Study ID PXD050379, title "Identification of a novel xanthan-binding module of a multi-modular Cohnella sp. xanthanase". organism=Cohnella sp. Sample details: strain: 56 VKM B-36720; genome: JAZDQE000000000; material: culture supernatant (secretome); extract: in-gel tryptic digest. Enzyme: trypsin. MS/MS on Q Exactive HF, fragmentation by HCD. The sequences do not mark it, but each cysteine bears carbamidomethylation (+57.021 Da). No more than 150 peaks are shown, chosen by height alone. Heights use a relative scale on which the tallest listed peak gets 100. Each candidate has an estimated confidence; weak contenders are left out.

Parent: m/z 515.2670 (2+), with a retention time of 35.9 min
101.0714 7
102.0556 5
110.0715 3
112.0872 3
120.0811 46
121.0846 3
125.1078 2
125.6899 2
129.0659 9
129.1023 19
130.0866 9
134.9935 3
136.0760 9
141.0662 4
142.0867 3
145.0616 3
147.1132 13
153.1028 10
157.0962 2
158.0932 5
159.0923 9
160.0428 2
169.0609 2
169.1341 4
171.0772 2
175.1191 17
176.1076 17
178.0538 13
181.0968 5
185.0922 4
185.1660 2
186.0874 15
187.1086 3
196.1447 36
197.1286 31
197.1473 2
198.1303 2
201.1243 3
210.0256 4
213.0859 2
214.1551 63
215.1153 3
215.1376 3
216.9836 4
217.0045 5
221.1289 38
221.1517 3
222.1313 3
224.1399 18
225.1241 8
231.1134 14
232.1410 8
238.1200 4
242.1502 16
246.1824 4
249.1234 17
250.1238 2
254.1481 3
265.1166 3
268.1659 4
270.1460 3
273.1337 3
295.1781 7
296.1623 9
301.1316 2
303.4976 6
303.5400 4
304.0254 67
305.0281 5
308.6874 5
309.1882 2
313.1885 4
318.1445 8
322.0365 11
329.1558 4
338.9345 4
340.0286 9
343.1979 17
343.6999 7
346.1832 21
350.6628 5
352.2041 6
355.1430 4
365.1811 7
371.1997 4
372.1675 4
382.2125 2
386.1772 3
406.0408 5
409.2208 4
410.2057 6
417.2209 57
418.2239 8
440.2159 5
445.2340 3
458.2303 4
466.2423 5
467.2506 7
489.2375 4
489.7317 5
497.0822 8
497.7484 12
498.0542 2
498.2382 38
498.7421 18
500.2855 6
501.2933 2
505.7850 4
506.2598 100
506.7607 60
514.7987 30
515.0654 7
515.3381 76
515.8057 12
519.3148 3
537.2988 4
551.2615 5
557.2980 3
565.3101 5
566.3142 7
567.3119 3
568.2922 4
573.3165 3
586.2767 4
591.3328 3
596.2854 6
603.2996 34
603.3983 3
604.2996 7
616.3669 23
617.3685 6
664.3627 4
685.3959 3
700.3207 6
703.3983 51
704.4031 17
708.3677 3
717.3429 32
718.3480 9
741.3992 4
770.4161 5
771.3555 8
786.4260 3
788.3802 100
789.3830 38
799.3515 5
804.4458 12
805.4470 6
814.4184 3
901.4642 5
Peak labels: y1 175.1191 | y2 232.1410 | y3 346.1832 | y4 417.2209 | y5 603.2996 | y6 717.3429 | y7 788.3802 | y8 901.4642 | b2 242.1502 | b3 313.1885 | y1-NH3 158.0932 | y2-NH3 215.1153 | y3-NH3 329.1558 | y5-NH3 586.2767 | y6-NH3 700.3207 | y6-NH3^2 350.6628 | y7-NH3 771.3555 | y7-NH3^2 386.1772 | b2-H2O 224.1399 | b2-NH3 225.1241 | b3-H2O 295.1781 | b3-NH3 296.1623 | b4-H2O 409.2208 | b4-NH3 410.2057 | b5-NH3 596.2854 | a1 101.0714 | a2 214.1551 | precursor-H2O^2 506.2598 | AN internal 186.0874 | NW-CO internal 273.1337 | NW internal 301.1316 | ANW internal 372.1675 | R-NH3 immonium 112.0872 | W immonium 159.0923 | y4 isotope 418.2239 | precursor-H2O^2 isotope 506.7607 | y5 isotope 604.2996 | y6 isotope 718.3480 | y7 isotope 789.3830
Candidate peptides:
  QIANWANGR (firm, 99%)
PTMs: none
Molecular formula: C44H68N16O13
Mass error: +4.1 ppm
Matched intensity: 42%
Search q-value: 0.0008
Stretches of unproven order: none